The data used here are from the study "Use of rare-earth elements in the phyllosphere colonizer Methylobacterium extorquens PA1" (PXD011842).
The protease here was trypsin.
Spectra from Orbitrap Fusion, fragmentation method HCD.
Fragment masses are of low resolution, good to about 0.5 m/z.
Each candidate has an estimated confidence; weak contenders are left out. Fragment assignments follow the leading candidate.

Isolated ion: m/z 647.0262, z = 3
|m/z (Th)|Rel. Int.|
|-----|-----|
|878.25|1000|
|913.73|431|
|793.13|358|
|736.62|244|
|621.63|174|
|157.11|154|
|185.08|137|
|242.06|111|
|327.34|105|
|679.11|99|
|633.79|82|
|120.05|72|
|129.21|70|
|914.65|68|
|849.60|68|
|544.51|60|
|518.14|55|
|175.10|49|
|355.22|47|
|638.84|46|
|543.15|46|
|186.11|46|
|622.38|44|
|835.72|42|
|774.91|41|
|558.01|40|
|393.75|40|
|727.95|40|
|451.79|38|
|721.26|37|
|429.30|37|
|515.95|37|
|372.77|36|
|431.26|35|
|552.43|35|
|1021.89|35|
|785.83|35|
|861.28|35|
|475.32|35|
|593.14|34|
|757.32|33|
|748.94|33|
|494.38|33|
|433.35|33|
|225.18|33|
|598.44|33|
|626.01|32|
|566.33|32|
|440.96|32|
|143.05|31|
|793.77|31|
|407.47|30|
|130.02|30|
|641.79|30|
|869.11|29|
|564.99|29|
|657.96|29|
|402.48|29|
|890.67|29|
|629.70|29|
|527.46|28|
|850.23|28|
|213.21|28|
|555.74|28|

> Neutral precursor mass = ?
Evaluating 3 × (m/z − 1.00728) gives 1938.057 Da.

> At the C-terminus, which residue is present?
Arginine (R).

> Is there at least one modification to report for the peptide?
No reportable modification.

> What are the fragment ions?
175.10 [y1+ +R]; 431.26 [y4+ +QAG]; 564.99 [y10++]; 621.63 [y11++ +L]; 679.11 [y12++ +D]; 736.62 [y13++ +D]; 793.13 [y14++ +I]; 849.60 [y15++ +L]; 878.25 [y16++ +G]; 913.73 [y17++ +A]; 185.08 [b2+ +IA]; 242.06 [b3+ +G]; 355.22 [b4+ +L]; 598.44 [b11++]; 633.79 [b12++ +A]; 157.11 [a2+ or y1-H2O+]

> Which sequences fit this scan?
IAGLIDDLRDLAEIQAGR [99%]

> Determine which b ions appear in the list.
b2, b3, b4, b11 and b12.